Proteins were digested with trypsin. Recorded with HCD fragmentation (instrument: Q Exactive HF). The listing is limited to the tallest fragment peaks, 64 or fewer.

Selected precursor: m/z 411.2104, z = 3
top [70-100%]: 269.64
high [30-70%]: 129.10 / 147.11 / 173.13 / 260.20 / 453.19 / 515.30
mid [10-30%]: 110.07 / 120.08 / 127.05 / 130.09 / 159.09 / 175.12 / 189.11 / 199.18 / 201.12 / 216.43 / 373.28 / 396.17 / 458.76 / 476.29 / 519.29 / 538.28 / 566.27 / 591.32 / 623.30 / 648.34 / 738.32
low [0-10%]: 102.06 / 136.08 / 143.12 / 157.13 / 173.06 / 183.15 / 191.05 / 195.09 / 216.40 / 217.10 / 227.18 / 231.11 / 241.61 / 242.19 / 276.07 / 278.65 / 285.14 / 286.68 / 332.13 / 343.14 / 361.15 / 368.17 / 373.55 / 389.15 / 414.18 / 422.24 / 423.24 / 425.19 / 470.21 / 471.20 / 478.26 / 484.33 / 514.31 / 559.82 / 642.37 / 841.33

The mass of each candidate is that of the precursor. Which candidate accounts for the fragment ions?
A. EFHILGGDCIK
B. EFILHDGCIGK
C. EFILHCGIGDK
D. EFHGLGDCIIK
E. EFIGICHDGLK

D, EFHGLGDCIIK. Tally of matched b and y ions: 4 for A, 2 for B, 2 for C, 9 for D and 3 for E.

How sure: 99%
Labelled peaks:
147.11	y1
260.20	y2
453.19	b4-H2O
129.10	y1-H2O
566.27	b5-H2O
130.09	y1-NH3
396.17	b3-H2O
476.29	y4
623.30	b6-H2O
110.07	imm. H
120.08	imm. F
738.32	b7-H2O
648.34	y6
373.28	y3
189.11	int(CI-CO)
591.32	y5
199.18	int(II-CO)
841.33	b8-H2O
173.06	int(GD)
332.13	int(DCI)
102.06	a1
242.19	y2-H2O
389.15	int(LGDC)
195.09	int(HG)
276.07	int(GDC)
285.14	int(FH)
471.20	b4
217.10	int(CI)
478.26	y9^2
227.18	int(II)
414.18	b3